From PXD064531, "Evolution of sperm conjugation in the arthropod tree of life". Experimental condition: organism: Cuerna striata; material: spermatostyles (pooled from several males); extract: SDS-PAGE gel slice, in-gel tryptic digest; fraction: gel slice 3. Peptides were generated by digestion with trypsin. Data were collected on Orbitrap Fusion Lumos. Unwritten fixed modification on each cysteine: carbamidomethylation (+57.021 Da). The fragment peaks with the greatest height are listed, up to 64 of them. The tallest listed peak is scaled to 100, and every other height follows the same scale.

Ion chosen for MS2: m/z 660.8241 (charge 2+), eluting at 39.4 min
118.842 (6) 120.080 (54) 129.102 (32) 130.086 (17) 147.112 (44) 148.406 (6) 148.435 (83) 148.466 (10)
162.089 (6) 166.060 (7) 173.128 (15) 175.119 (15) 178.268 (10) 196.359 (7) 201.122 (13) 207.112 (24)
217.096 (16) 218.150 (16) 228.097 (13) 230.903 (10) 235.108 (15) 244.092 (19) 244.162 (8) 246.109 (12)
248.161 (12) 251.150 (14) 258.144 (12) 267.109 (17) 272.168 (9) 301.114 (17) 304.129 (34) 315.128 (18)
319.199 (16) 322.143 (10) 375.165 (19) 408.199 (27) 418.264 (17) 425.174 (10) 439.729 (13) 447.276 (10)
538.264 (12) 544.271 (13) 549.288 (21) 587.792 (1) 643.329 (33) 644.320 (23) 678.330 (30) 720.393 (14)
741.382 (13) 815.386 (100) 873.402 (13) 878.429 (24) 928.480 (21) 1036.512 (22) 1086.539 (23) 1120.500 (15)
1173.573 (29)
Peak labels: {"120.080": "imm(F)", "129.102": "y1-H2O", "130.086": "y1-NH3", "147.112": "y1", "201.122": "y2-NH3", "207.112": "a2", "217.096": "b2-H2O", "218.150": "y2", "228.097": "internal SSA-H2O", "235.108": "b2", "246.109": "internal SSA", "251.150": "internal LH", "267.109": "internal HE", "304.129": "b3-H2O", "319.199": "y3", "322.143": "b3", "375.165": "b4-H2O", "408.199": "y7 2+", "549.288": "y5", "643.329": "b6", "678.330": "y6", "815.386": "y7", "873.402": "b8", "928.480": "y8", "1086.539": "y10", "1173.573": "y11"}
Proposed peptide: FSSALHETETAK
Match confidence: firm, 99%
Calculated mass: 1319.6357 Da; Precursor mass error: -1.6 ppm; Matched intensity: 59%; Bond coverage: 11 of 11; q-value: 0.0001; Observed mass: 1319.634 Da; Stretches of unproven order: none